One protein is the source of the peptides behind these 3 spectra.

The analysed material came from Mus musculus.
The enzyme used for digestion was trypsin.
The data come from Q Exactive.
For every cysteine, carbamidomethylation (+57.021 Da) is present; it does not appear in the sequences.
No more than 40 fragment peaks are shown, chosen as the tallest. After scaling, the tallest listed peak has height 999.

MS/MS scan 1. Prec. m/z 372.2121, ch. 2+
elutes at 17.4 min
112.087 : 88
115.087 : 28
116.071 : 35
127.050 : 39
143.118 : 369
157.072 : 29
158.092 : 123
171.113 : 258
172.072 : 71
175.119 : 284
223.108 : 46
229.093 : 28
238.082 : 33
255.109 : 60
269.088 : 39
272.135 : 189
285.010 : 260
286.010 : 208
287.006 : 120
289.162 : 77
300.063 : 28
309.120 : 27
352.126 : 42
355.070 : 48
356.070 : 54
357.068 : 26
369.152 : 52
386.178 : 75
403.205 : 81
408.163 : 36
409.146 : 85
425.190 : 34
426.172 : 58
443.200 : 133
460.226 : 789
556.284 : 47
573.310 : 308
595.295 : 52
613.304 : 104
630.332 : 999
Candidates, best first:
1) LGLGNNR | 0.99
Labelled peaks: 175.119: y1 | 289.162: y2 | 403.205: y3 | 460.226: y4 | 573.310: y5 | 630.332: y6 | 171.113: b2 | 158.092: y1-NH3 | 272.135: y2-NH3 | 386.178: y3-NH3 | 443.200: y4-NH3 | 556.284: y5-NH3 | 613.304: y6-NH3 | 143.118: a2 | 172.072: internal-GN | 229.093: internal-NN | 112.087: R-NH3 immonium

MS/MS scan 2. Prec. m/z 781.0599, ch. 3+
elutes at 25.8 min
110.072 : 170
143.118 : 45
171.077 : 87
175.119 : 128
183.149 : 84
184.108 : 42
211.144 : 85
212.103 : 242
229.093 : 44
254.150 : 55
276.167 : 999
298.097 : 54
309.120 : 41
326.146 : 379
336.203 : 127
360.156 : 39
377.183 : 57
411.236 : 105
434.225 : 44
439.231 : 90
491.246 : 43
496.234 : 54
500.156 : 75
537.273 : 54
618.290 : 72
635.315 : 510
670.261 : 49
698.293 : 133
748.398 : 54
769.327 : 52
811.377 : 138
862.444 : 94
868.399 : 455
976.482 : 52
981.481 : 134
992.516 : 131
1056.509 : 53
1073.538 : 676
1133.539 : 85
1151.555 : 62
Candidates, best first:
1) VVHCSDLGLTSVPNNIPFDTR | 0.99
Labelled peaks: 175.119: y1 | 276.167: y2 | 635.315: y5 | 748.398: y6 | 862.444: y7 | 976.482: y8 | 1073.538: y9 | 537.273: y9++ | 336.203: b3 | 496.234: b4 | 698.293: b6 | 811.377: b7 | 868.399: b8 | 981.481: b9 | 491.246: b9++ | 618.290: y5-NH3 | 1056.509: y9-NH3 | 1151.555: b11-H2O | 183.149: internal-IP-CO | 184.108: internal-PN-CO | 211.144: internal-IP | 212.103: internal-PN | 229.093: internal-NN | 298.097: internal-HC | 326.146: internal-PNN | 360.156: internal-PFD | 439.231: internal-PNNI | 500.156: internal-HCSD | 110.072: H immonium

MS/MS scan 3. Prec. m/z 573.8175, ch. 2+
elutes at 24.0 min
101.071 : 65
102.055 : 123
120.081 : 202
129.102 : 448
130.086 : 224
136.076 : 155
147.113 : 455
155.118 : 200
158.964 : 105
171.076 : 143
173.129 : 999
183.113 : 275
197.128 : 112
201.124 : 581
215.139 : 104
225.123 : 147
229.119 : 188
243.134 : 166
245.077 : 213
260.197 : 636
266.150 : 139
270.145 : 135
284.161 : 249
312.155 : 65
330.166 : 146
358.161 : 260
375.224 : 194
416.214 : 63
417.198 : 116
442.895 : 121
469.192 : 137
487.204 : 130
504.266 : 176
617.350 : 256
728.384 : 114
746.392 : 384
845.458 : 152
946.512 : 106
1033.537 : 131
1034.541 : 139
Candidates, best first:
1) ISTVELEDLK | 0.99
Labelled peaks: 147.113: y1 | 260.197: y2 | 375.224: y3 | 504.266: y4 | 617.350: y5 | 746.392: y6 | 845.458: y7 | 946.512: y8 | 1033.537: y9 | 201.124: b2 | 129.102: y1-H2O | 130.086: y1-NH3 | 728.384: y6-H2O | 183.113: b2-H2O | 284.161: b3-H2O | 173.129: a2 | 215.139: internal-EL-CO | 225.123: internal-EL-H2O | 229.119: internal-VE | 243.134: internal-EL | 245.077: internal-ED | 312.155: internal-TVE-H2O | 330.166: internal-TVE | 358.161: internal-LED | 417.198: internal-STVE | 487.204: internal-ELED | 102.055: E immonium | 1034.541: y9 isotope

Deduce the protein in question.
Asporin (Aspn, Q99MQ4).

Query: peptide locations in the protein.
VVHCSDLGLTSVPNNIPFDTR (78-98), ISTVELEDLK (246-255), LGLGNNR (263-269).

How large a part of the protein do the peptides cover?
The protein has 373 residues and they cover 38 of them (10%).